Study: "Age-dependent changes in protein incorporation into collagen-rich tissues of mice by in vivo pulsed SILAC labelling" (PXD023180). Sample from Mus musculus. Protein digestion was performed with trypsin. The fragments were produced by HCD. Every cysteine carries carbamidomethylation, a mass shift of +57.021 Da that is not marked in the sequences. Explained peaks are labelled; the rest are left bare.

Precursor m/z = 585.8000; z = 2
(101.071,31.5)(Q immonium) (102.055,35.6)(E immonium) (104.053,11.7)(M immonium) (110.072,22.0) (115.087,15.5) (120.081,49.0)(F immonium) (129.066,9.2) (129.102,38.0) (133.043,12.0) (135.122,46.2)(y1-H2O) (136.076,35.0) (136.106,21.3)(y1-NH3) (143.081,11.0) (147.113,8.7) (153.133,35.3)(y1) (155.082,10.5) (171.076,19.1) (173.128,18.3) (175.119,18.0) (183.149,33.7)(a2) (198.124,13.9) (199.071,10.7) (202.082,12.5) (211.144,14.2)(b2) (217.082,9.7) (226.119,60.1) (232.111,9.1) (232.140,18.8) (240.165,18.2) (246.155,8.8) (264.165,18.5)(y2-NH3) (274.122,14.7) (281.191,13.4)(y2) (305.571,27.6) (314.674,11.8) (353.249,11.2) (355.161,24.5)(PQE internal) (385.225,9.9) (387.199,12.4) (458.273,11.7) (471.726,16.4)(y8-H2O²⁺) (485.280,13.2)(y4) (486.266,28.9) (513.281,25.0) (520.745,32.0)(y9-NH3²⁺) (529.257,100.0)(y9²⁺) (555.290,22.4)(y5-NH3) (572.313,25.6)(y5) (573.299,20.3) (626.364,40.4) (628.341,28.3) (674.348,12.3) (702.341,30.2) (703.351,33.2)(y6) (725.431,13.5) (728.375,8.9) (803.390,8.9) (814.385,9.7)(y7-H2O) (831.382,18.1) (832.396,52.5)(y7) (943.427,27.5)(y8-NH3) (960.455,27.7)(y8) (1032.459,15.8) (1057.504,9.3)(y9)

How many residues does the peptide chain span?
A total of 10 residues.

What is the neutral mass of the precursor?
1169.585 Da; that is (m/z − 1.00728) times 2.

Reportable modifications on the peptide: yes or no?
Yes, it bears a heavy SILAC label on K10.

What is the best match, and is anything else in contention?
LPQEMSGFQK[Label:13C(6)] [secure, 99%]

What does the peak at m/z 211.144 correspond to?
Ion b2 is the peak at m/z 211.144: the first 2 residues (LP), charge 1+.

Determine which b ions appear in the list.
b2.

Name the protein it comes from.
Complement component receptor 1-like protein (Cr1l, Q64735), residues 344 to 353.